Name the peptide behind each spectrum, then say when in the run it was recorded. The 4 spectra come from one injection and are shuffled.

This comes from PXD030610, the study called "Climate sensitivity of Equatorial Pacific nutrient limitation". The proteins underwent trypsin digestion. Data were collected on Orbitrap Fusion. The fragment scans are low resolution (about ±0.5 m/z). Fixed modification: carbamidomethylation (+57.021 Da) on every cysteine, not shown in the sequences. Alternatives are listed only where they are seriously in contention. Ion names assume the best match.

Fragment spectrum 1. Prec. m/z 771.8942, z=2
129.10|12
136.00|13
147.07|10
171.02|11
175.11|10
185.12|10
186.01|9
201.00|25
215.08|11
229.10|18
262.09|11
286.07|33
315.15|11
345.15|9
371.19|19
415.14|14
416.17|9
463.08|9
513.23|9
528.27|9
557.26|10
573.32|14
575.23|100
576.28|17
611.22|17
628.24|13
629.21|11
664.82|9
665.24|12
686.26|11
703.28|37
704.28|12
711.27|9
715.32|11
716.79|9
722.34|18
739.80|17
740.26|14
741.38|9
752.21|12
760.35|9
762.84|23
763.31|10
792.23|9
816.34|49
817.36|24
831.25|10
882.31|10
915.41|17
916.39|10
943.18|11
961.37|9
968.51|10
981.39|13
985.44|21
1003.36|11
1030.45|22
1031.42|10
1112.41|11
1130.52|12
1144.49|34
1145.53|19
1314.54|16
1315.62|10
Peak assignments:
y1 +R	175.11
y2 +S	262.09
y5 +PSE	575.23
y6 +Q	703.28
y7 +L	816.34
y8 +V	915.41
y9 +D	1030.45
y10 +N	1144.49
y12 +GL	1314.54
y13 2+ +E	722.34
b2 +VE	229.10
b3 +G	286.07
b5 +LN	513.23
b6 +D	628.24
b9 +VLQ	968.51
y6-NH3	686.26
b6-NH3	611.22
a2	201.00
a4	371.19
precursor-H2O 2+	762.84
y5 iso1	576.28
y6 iso1	704.28
y7 iso1	817.36
y8 iso1	916.39
y9 iso1	1031.42
y10 iso1	1145.53
y12 iso1	1315.62
Top hit: VEGLNDVLQPSESR
Confidence: 99%
RT: 42.1 min

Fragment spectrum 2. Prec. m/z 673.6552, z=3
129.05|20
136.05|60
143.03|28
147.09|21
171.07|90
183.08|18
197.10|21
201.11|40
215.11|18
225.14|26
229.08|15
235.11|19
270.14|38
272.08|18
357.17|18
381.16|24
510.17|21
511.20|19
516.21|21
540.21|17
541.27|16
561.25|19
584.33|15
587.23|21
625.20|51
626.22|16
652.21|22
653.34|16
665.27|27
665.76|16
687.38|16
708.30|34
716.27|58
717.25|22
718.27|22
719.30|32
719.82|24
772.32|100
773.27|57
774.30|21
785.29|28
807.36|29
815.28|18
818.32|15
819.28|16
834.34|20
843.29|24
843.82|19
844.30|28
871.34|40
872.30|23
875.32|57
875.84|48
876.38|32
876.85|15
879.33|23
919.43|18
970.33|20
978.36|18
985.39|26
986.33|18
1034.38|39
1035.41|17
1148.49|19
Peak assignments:
y1 +K	147.09
y3 +SM(ox)	381.16
y4 +E	510.17
y5 +D	625.20
y6 +F	772.32
y7 +V	871.34
y8 +Y	1034.38
y15 2+	875.32
b2 +VA	171.07
b3 +V	270.14
b8	785.29
b10 +AE	985.39
b11 +Y	1148.49
y1-H2O	129.05
a2	143.03
Imm-Y	136.05
y5 iso1	626.22
y6 iso1	773.27
y7 iso1	872.30
b10 iso1	986.33
y8 iso1	1035.41
Top hit: VAVPLGTM(ox)AEYVFDESM(ox)K
Confidence: 99%
RT: 56.0 min

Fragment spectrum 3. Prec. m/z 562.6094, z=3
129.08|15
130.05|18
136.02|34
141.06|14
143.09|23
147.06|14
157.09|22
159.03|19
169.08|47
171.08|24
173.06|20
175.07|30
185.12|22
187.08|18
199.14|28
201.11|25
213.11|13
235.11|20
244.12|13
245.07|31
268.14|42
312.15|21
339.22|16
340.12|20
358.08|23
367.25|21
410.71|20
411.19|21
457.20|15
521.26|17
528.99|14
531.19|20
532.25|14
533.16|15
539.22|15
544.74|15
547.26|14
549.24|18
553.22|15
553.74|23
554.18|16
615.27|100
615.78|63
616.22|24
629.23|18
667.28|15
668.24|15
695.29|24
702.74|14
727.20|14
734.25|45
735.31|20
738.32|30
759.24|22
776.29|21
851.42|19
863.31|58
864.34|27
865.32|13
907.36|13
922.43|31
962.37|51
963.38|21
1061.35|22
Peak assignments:
y1 +R	175.07
y2 +H	312.15
y5 2+ +DSY	339.22
y6 +G	734.25
y7 +E	863.31
y8 +V	962.37
y9 2+ +V	531.19
y11 2+ +PA	615.27
b2 +ED	245.07
b3 +I	358.08
b4 +V	457.20
b3-H2O	340.12
b11-H2O 2+	553.74
Imm-Y	136.02
y6 iso1	735.31
y7 iso1	864.34
y8 iso1	963.38
Top hit: EDIVPAVVEGDSYHR
Confidence: 99%
RT: 39.8 min

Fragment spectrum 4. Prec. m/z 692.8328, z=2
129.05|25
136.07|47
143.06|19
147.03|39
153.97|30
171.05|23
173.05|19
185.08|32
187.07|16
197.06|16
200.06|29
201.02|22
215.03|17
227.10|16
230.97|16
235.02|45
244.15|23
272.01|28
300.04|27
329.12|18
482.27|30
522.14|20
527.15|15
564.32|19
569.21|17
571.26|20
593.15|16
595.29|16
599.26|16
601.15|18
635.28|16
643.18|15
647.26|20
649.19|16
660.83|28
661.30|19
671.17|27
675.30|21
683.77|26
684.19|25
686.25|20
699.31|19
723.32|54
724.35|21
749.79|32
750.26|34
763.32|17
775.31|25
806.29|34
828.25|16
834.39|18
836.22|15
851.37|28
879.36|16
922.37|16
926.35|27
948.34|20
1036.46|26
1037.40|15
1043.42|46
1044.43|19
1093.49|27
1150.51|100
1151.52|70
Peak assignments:
y1 +K	147.03
y4 +SFT	482.27
y5 +L	595.29
y7 +GA	723.32
y8 +Q	851.37
y9 +A	922.37
y11 +GG	1036.46
y12 +G	1093.49
y13 +G	1150.51
b2 +SM(ox)	235.02
y1-H2O	129.05
y8-NH3	834.39
y14 2+ or y6-NH3	649.19
precursor-H2O 2+	683.77
y7 iso1	724.35
y11 iso1	1037.40
y13 iso1	1151.52
Top hit: SM(ox)GGGGAQGALSFTK
Confidence: 99%
RT: 31.3 min